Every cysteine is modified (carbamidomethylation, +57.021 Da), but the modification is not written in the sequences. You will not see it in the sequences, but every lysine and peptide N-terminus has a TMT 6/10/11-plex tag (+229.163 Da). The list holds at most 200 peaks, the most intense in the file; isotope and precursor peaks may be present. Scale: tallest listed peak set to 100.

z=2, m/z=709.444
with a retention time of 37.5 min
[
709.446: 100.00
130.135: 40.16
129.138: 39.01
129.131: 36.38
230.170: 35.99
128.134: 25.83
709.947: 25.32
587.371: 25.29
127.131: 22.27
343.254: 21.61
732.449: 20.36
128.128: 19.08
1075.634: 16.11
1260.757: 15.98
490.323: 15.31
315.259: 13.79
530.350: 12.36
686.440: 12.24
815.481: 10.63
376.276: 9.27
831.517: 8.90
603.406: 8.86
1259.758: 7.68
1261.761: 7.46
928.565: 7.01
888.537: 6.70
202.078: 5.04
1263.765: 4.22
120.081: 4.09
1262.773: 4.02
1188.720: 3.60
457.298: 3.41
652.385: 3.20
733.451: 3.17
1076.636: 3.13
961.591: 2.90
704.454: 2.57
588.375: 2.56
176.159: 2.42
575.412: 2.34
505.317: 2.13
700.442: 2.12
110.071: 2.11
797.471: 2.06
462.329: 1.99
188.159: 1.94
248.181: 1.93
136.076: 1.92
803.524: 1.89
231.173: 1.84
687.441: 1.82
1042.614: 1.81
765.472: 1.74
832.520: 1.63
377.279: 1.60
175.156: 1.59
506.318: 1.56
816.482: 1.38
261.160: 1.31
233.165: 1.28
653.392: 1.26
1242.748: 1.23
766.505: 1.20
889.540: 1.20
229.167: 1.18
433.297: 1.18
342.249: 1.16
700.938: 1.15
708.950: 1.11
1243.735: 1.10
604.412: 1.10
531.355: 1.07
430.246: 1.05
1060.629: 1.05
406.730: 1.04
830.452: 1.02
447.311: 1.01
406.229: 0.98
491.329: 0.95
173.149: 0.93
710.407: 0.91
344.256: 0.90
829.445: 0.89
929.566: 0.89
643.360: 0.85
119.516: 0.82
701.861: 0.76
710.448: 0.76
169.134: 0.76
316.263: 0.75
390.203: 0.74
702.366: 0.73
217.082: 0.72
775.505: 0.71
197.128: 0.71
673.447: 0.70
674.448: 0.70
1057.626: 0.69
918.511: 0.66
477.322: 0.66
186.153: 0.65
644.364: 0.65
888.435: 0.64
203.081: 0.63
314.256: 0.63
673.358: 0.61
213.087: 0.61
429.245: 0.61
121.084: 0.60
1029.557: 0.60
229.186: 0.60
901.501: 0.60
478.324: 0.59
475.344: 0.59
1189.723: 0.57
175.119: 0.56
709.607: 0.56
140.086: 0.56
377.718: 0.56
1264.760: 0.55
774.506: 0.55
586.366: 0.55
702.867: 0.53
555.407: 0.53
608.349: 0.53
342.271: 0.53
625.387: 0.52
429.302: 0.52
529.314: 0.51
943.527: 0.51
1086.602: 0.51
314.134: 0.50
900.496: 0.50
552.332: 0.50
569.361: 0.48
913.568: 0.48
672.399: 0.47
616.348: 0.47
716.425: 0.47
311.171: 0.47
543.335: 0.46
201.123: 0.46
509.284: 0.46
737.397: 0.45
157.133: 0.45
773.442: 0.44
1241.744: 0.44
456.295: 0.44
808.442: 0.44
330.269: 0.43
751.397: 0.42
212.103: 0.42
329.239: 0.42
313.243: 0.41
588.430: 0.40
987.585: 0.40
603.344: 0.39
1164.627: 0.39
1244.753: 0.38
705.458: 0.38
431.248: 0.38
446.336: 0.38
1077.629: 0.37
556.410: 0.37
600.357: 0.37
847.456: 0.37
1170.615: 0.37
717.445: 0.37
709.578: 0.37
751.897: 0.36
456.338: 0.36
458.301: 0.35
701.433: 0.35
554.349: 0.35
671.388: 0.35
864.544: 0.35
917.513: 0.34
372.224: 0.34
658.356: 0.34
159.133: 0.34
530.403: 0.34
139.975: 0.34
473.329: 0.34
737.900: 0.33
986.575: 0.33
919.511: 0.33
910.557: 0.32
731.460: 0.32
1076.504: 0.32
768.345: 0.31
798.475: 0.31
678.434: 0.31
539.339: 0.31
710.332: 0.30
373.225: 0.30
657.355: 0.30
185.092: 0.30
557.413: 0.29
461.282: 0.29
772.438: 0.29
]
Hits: {"IFIEVGPGK": "very strong"}
Elemental formula: C62[13C]8H114N12[15N]2O16
Theoretical neutral mass: 1416.8746 Da
Explained intensity: 81%
Bond coverage: 8 of 8
Precursor neutral mass: 1416.873 Da
Stretches of unproven order: none
Assigned peaks:
709.446  prec++
130.135  reporter
129.138  reporter
129.131  reporter
230.170  tag ion
128.134  reporter
709.947  prec++ M+1
587.371  y(4)
127.131  reporter
343.254  b(1)
732.449  b(4)
128.128  reporter
1075.634  y(8)
490.323  b(2)
315.259  a(1)
530.350  y(3)
686.440  y(5)
815.481  y(6)
376.276  y(1)
831.517  b(5)
603.406  b(3)
928.565  y(7)
888.537  b(6)
120.081  imm(F)
733.451  b(4) M+1
1076.636  y(8) M+1
704.454  a(4)
588.375  y(4) M+1
575.412  a(3)
700.442  prec-H2O++
797.471  y(6)-H2O
462.329  a(2)
803.524  a(5)
231.173  tag ion M+1
687.441  y(5) M+1
1042.614  b(8)
832.520  b(5) M+1
377.279  y(1) M+1
816.482  y(6) M+1
261.160  internal FI
233.165  internal FI-CO
889.540  b(6) M+1
433.297  y(2)
700.938  prec-H2O++ M+1
604.412  b(3) M+1
531.355  y(3) M+1
491.329  b(2) M+1
344.256  b(1) M+1
929.566  y(7) M+1
710.448  prec++ M+2
316.263  a(1) M+1
390.203  internal FIE
1057.626  y(8)-H2O
121.084  imm(F) M+1
529.314  y(8)-H2O++
569.361  y(4)-H2O
311.171  internal VGPG
212.103  internal GPG
705.458  a(4) M+1
910.557  y(7)-H2O
798.475  y(6)-H2O M+1

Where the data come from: The sample was taken from Chryseobacterium sp. P567. The sample: strain: WX1; material: cells; time: 24 h; medium: doxycycline degradation medium. The proteins had been digested by trypsin. Acquired on Orbitrap Exploris 480 with HCD.